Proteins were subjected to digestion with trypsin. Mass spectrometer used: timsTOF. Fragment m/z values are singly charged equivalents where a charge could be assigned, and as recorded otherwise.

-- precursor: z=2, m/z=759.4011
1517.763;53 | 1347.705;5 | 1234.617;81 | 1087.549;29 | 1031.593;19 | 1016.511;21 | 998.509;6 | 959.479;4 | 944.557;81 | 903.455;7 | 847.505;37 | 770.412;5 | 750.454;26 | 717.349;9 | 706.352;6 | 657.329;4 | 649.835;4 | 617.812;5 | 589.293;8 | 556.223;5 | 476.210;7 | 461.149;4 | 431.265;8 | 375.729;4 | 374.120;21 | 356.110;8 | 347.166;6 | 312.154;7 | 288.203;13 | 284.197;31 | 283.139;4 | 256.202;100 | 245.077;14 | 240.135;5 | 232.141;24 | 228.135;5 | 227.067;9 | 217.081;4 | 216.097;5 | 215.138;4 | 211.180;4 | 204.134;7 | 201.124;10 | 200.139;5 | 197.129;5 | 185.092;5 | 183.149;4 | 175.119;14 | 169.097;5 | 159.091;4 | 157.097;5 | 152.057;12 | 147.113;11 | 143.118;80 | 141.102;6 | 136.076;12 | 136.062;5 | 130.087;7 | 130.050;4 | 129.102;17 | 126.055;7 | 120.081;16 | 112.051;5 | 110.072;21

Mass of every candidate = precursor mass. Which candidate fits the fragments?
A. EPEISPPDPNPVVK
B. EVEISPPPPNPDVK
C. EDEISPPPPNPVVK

Choice C (EDEISPPPPNPVVK). Ion types: b and y; matched: 1 for A, 1 for B and 8 for C.

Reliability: 0.90
Peak assignments: 129.102 y1-H2O, 130.087 y1-NH3, 147.113 y1, 217.081 a2, 227.067 b2-H2O, 245.077 b2, 356.110 b3-H2O, 374.120 b3, 375.729 y7^2, 556.223 b5-H2O, 750.454 y7, 847.505 y8, 944.557 y9, 1031.593 y10